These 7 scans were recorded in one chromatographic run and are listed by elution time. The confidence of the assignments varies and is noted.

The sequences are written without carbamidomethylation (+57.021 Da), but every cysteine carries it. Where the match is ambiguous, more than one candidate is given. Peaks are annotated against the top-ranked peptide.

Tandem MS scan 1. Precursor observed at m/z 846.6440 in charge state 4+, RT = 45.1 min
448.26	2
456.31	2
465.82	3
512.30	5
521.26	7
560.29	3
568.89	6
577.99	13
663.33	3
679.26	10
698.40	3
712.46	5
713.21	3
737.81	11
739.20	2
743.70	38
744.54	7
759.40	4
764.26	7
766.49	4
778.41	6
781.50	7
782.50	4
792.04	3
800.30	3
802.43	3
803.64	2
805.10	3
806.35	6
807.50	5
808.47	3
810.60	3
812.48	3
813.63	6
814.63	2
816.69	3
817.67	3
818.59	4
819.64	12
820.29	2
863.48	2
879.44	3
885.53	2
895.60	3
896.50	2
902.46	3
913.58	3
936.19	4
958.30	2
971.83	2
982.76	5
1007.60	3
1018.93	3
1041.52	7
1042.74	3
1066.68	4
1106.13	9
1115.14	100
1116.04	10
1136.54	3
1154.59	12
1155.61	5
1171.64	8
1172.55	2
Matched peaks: y7 = 679.26, y8 = 778.41, y9 = 879.44, y21^2 = 1115.14, y21^3 = 743.70, y22^2 = 1171.64, b7 = 698.40, b10 = 1041.52, b11 = 1154.59, b11^2 = 577.99, y6-H2O = 560.29, y21-H2O^2 = 1106.13, y21-H2O^3 = 737.81, b11-H2O = 1136.54, b11 isotope = 1155.61
Shortlist: {"LTFHGAAQSQLPDDCATEDSKCATVTSAVSSK as its M+1 isotope": "90%"}
Formula: C139H224N40O54S2; Theoretical neutral mass: 3381.5453 Da; Bonds covered: 6 of 31; Neutral mass: 3382.547 Da (M+1 peak)

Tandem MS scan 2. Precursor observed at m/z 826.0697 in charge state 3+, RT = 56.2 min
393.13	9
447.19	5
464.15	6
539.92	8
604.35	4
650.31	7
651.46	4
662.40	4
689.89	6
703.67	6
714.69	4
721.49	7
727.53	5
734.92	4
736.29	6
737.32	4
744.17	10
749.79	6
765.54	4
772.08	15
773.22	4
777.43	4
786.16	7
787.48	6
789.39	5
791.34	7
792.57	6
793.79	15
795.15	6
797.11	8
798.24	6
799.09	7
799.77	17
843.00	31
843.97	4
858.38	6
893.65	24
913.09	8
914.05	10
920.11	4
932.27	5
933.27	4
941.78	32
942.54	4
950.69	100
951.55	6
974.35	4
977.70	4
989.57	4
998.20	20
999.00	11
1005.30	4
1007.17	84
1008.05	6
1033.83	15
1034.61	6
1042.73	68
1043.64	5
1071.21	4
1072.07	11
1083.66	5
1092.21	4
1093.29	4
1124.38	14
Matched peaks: y5 = 662.40, y11^2 = 721.49, y12^2 = 772.08, y14^2 = 843.00, y15^2 = 893.65, y16^2 = 950.69, y17^2 = 1007.17, y18^2 = 1042.73, y19^2 = 1124.38, b3 = 393.13, b4 = 464.15, y17-H2O^2 = 998.20, b4-NH3 = 447.19, y18-H2O^2 or y18-NH3^2 = 1033.83
Shortlist: {"NN[+0.9840]YALNTAATYAEPYRPVQYR": "65%", "N[+0.9840]NYALNTAATYAEPYRPVQYR": "30%"}
Neutral mass: 2475.187 Da

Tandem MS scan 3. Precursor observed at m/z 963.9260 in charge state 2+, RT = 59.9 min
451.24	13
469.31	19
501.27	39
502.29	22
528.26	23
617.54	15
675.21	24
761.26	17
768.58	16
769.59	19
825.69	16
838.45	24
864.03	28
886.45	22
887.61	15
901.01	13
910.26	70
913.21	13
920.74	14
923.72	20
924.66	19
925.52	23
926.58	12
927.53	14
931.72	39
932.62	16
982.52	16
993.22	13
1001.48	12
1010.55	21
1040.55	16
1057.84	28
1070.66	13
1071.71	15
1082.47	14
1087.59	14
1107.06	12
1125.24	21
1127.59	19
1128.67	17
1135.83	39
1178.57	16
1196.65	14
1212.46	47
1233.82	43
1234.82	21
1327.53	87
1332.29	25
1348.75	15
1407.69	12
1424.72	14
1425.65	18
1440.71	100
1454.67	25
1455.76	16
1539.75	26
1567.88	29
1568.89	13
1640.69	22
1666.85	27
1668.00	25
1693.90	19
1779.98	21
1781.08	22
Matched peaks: y4 = 528.26, y5 = 675.21, y6 = 838.45, y7 = 925.52, y8 = 982.52, y10 = 1212.46, y11 = 1327.53, y12 = 1440.71, y13 = 1539.75, y14 = 1640.69, b5-H2O = 469.31, b9-H2O = 927.53, b15 or y15-H2O = 1693.90, y7 isotope = 926.58
Shortlist: {"NTATVLDS[+27.9949]DGSYFMYSK": "55%", "NTATVLDSDGS[+27.9949]YFMYSK": "25%"}
Neutral mass: 1925.837 Da

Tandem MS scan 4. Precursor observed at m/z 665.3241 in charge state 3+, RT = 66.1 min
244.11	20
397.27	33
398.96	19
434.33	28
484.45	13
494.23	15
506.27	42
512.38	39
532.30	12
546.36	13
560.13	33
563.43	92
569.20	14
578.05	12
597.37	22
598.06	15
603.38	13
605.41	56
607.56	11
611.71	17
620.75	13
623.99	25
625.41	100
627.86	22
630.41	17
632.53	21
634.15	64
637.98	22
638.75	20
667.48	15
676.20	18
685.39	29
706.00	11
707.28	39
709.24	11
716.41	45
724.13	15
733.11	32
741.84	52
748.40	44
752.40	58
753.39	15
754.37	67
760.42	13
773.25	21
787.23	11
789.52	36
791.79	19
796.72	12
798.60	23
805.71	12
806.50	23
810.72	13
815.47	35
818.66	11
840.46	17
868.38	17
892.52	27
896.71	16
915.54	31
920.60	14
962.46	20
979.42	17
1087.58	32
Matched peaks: y3 = 434.33, y4 = 563.43, y5 = 634.15, y6 = 748.40, y8 = 892.52, y9 = 979.42, y11^2 = 627.86, y12^2 = 685.39, y13^2 = 741.84, y14^2 = 798.60, b5 = 512.38, b6 = 625.41, b8 = 868.38, b12^2 = 623.99, b14^2 = 716.41, y4-NH3 = 546.36
Shortlist: {"LGDLLIS[+27.9949]QFSGSNAEQMR": "85%"}
Formula: C84H136N24O30S; Theoretical neutral mass: 1992.9575 Da; Precursor error: -3.5 ppm; Bonds covered: 11 of 17; Neutral mass: 1992.950 Da

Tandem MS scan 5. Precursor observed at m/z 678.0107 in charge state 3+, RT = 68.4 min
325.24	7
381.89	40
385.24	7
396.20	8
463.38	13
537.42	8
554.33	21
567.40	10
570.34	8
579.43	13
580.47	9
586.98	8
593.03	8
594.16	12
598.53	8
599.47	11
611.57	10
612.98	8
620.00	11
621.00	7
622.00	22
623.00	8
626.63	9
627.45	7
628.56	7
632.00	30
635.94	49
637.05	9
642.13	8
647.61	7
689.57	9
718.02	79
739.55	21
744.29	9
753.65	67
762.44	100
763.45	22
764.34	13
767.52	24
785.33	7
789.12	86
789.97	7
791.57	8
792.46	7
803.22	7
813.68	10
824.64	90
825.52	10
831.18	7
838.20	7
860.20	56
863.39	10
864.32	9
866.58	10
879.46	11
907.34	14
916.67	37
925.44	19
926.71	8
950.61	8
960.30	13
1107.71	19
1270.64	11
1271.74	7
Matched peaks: y5 = 537.42, y8 = 762.44, y8^2 = 381.89, y9 = 925.44, y13^2 = 689.57, y14^2 = 718.02, y15^2 = 753.65, y16^2 = 789.12, y17^2 = 824.64, y18^2 = 860.20, y19^2 = 916.67, y20^2 = 960.30, b4 = 385.24, b7 = 598.53, b12 = 1107.71, b12^2 = 554.33, b13 = 1270.64, b13^2 = 635.94, b16-H2O^2 = 739.55, a7 = 570.34, y9^2 or y4-NH3 = 463.38, y8 isotope = 763.45, b13 isotope = 1271.74
Shortlist: {"LSLAAAAGDPFAYPGAGGLYK plus a sodium ion in place of a proton (+21.982 Da), site not determined": "90%"}
Neutral mass: 2031.010 Da

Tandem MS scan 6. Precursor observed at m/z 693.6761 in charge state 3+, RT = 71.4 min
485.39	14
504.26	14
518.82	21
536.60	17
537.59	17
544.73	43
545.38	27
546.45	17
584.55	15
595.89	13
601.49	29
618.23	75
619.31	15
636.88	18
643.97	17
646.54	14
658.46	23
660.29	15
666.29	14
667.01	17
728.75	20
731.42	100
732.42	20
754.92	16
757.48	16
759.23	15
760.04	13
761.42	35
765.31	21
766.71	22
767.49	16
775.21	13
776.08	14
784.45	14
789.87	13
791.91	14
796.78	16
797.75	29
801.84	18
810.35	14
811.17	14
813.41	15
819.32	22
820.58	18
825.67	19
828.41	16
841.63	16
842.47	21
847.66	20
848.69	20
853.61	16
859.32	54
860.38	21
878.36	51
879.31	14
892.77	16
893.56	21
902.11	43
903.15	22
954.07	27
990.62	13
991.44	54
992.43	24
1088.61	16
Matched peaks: y4 = 504.26, y5 = 618.23, y6 = 731.42, y7 = 859.32, y9 = 1088.61, y9^2 = 544.73, y10^2 = 601.49, y15^2 = 902.11, b6 = 765.31, b7 = 878.36, b8 = 991.44, y5 isotope = 619.31, y6 isotope = 732.42, b7 isotope = 879.31, b8 isotope = 992.43
Shortlist: {"YLN[+0.9840]DEELITQQLNDLEK": "90%"}
Formula: C90H143N21O35; Theoretical neutral mass: 2078.0055 Da; Precursor error: +0.4 ppm; Bonds covered: 8 of 16; Neutral mass: 2078.006 Da

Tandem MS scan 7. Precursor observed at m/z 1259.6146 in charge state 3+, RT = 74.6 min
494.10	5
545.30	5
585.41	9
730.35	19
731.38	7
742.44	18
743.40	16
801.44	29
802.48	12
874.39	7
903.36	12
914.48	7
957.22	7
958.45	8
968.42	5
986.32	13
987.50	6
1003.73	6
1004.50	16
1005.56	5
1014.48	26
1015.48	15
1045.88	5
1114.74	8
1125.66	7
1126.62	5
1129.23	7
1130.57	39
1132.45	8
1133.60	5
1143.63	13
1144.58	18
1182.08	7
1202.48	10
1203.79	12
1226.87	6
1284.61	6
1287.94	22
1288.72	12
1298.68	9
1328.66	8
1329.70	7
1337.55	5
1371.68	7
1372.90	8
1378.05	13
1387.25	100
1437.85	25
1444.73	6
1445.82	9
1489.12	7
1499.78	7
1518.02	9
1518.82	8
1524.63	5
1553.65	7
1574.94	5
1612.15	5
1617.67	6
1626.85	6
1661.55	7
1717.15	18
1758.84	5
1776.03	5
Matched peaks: y5 = 545.30, y9 = 958.45, y11 = 1144.58, y14 = 1445.82, y15 = 1574.94, y21^2 = 1130.57, y24^2 = 1287.94, y26^2 = 1387.25, y27^2 = 1437.85, b8 = 903.36, b9 = 1004.50, b11 = 1202.48, b32^2 = 1717.15, b14-H2O = 1499.78, b25-H2O^2 = 1372.90, b9 isotope = 1005.56
Shortlist: {"ADTPIEEFTPTPAFPALQYLESVDEGGVAWQ[+0.9840]AGLR": "45%", "ADTPIEEFTPTPAFPALQ[+0.9840]YLESVDEGGVAWQAGLR": "30%"}
Neutral mass: 3775.822 Da

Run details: Organisms in this study: Mus musculus and Rattus norvegicus. The sample: material: brain membrane fraction; genotype: NRX3 knockout; treatment: affinity purification with anti-NRX3; method: Orbitrap Elite, CID top10. The digest was prepared with trypsin. The data were collected using CID fragmentation. Fragments were measured at unit resolution, so match them within 0.5 m/z.